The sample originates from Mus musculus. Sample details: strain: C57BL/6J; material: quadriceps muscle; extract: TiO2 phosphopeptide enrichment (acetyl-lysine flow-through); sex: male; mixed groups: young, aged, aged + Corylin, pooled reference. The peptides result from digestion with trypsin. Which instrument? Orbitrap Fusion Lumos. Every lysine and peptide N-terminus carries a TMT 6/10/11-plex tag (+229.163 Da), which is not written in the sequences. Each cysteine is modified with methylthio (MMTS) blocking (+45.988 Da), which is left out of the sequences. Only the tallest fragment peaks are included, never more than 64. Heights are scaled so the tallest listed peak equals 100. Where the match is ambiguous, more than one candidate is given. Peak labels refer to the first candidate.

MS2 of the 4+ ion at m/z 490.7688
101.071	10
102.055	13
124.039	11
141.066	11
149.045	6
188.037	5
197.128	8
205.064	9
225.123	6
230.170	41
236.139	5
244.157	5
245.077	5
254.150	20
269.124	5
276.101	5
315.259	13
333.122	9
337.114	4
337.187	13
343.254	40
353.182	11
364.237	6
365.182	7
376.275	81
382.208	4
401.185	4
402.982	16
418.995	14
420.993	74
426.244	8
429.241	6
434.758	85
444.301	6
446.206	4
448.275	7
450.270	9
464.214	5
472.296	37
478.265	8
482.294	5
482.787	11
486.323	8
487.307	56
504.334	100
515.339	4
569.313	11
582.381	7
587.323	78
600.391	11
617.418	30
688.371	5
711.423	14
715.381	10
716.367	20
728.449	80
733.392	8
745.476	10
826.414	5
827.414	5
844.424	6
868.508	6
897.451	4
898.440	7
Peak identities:
504.33,y2
376.28,y1
728.45,y4
587.32,b3
487.31,y2-NH3
230.17,intact tag
343.25,b1
472.30,b2
617.42,y3
716.37,b4
711.42,y4-NH3
102.06,immonium E
315.26,a1
600.39,y3-NH3
569.31,b3-H2O
353.18,int. Q[-17.0265]LQ
101.07,immonium Q
205.06,int. GM[+15.9949]
197.13,int. Q[-17.0265]L-CO
486.32,y2-H2O
898.44,b6-NH3
444.30,a2
225.12,int. Q[-17.0265]L
844.42,b5
868.51,y6-CH4SO
688.37,a4
244.16,y2-NH3++
245.08,int. ED
826.41,b5-H2O
897.45,b6-H2O
Rank 1: IEDEQALGM[+15.9949]Q[-17.0265]LQK
Estimated confidence: likely